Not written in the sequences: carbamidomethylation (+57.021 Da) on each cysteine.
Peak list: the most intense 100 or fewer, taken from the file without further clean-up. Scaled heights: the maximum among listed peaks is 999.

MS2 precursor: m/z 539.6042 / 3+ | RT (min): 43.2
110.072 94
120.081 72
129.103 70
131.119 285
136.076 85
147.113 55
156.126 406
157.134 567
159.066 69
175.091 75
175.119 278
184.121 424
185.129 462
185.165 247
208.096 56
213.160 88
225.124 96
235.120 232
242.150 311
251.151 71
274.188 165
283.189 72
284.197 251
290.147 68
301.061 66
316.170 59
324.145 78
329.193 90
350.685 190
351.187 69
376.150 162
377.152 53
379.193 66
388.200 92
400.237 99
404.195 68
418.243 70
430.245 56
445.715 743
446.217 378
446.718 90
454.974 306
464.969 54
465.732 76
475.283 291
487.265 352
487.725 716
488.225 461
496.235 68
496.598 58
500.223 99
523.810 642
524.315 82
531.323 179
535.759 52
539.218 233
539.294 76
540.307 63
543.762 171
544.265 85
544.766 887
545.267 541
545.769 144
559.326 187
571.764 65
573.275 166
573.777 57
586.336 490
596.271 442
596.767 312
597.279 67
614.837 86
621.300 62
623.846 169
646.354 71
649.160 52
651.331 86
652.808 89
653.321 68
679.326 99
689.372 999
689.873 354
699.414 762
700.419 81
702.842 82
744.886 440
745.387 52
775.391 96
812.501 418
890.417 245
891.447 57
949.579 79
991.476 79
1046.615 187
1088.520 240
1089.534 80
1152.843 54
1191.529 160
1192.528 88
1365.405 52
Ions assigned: 129.103 (a1), 175.119 (y1), 290.147 (y2), 379.193 (y6-H2O++), 388.200 (y6++), 400.237 (y3-H2O), 418.243 (y3), 445.715 (y7++), 446.217 (y7++ M+1), 446.718 (y7++ M+2), 487.725 (y8-NH3++), 488.225 (y8-NH3++ M+1), 496.235 (y8++), 531.323 (y4), 535.759 (y9-H2O++), 544.766 (y9++), 545.267 (y9++ M+1), 545.769 (y9++ M+2), 646.354 (y5), 775.391 (y6), 890.417 (y7), 991.476 (y8), 1088.520 (y9)
Candidate peptides: {"[Carbamyl]-IVICPTDEDLKDR": "confident, 99%"}
Modified residues: carbamylation on the N-terminus | Calculated monoisotopic mass: 1615.7876 Da | Mass error: +2.0 ppm | Protein match: Heterogeneous nuclear ribonucleoprotein U-like protein 1 (HNRNPUL1, Q9BUJ2) | Taxon: Homo sapiens | Order not fixed by the main ion series: I1-C4

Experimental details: Source species: Homo sapiens. Fragmentation type: HCD.